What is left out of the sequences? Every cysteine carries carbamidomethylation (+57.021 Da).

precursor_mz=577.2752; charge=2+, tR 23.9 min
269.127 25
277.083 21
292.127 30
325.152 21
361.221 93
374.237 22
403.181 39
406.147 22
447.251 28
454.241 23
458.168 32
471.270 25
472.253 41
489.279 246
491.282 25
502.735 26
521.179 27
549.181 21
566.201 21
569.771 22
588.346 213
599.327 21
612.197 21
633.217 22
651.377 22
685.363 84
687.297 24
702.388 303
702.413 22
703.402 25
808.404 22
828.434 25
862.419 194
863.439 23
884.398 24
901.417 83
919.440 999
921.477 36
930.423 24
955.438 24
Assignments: 361.221 y3 +SVR, 489.279 y4 +Q, 588.346 y5 +V, 702.388 y6 +N, 862.419 y7 +C, 919.440 y8 +G, 292.127 b3 +SFG, 566.201 b5 +CN, 471.270 y4-H2O, 472.253 y4-NH3, 685.363 y6-NH3, 549.181 b5-NH3
Suggested sequence: SFGCNVQSVR
Reliability: 0.99
Modifications: only the fixed ones
Formula: C47H76N16O16S
Theoretical neutral mass: 1152.5346 Da
Precursor error: +1.1 ppm
Observed mass: 1152.536 Da
Order taken from the database: S1-F2, S8-R10

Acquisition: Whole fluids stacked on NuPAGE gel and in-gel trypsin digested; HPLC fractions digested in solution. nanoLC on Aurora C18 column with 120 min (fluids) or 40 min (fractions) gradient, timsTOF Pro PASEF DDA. The protease here was trypsin. The peptides were measured on timsTOF Pro.